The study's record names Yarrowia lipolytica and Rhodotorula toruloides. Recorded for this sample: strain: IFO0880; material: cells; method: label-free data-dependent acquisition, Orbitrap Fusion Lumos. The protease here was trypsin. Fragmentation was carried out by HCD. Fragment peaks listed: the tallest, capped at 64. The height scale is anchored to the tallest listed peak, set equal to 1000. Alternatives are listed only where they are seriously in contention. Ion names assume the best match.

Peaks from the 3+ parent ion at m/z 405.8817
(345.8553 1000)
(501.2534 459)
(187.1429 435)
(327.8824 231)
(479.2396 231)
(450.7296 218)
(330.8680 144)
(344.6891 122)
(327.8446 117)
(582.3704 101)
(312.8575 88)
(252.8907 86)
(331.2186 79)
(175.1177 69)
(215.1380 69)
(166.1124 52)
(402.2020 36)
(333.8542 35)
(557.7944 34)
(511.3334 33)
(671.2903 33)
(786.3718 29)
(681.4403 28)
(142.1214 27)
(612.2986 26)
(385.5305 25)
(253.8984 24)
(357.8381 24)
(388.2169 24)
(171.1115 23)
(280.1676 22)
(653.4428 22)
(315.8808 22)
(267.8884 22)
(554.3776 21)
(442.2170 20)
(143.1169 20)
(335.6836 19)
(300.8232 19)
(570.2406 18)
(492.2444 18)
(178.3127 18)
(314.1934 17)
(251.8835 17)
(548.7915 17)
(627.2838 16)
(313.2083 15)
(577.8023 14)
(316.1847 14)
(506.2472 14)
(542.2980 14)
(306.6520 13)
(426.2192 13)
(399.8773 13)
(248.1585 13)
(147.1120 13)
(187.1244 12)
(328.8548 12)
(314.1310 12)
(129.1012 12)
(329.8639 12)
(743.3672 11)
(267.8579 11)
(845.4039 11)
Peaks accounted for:
ion	m/z
y1	175.1177
y2	331.2186
y2^2	166.1124
y4^2	280.1676
y5^2	344.6891
y6^2	402.2020
y7^2	450.7296
y7^3	300.8232
y8^2	501.2534
y9^2	557.7944
b2	215.1380
b3	316.1847
y2-H2O	313.2083
y2-NH3	314.1934
y4-NH3	542.2980
y5-H2O^2	335.6836
y6-NH3	786.3718
y7-NH3^2	442.2170
y8-H2O^2	492.2444
y9-H2O^2	548.7915
a2	187.1429
p-H2O^3	399.8773
int TPD	314.1310
int PDELD	570.2406
Proposed sequence: TITPDELDRR
Chance of being right: 99%
Modifications: none | Chemical formula: C50H86N16O19 | Calculated monoisotopic mass: 1214.6255 Da | Error: -1.8 ppm | Matched intensity: 41% | Bond coverage: 8 of 9 | Neutral mass: 1214.623 Da | Cleavage: one end was not made by the enzyme | Residues whose order the peaks leave open: L7-D8